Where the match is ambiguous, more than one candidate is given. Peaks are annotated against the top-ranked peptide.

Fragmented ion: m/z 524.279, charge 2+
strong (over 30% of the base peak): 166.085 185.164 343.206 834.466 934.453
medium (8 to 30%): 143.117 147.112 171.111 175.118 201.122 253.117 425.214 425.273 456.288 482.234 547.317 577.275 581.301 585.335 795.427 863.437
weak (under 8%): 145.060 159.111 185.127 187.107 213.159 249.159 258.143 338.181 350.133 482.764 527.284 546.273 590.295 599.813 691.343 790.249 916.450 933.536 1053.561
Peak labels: 143.117 -> a2 | 166.085 -> y1 | 171.111 -> b2 | 253.117 -> y2 | 258.143 -> b3 | 338.181 -> int(VTH) | 425.214 -> int(SVTH) | 590.295 -> y5 | 691.343 -> y6 | 795.427 -> b8 | 916.450 -> y9-H2O | 934.453 -> y9
Candidates:
1) LGSVTHVTSF (99%)
Mods: none; Elemental formula: C47H74N12O15; Theoretical neutral mass: 1046.5397 Da; Cleavages seen: 7 of 9; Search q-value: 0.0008; Protein match: Smoothelin (SMTN, P53814); Location: 521-530; Measured neutral mass: 1046.543 Da; Residues whose order the peaks leave open: H6-T8

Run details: The sample originates from Homo sapiens. Sample details: strain: HCT116; material: cells; treatment: doxorubicin and biotin; dose: doxorubicin 1 µM; biotin 50 µM; time: 24 h; medium: McCoy's 5A with dialyzed FBS; extract: streptavidin enrichment of biotinylated proteins. The proteins had been digested by trypsin. The experiment used Q Exactive as its mass spectrometer. Processing: isotope clusters collapsed and converted to charge 1; other peaks left as measured.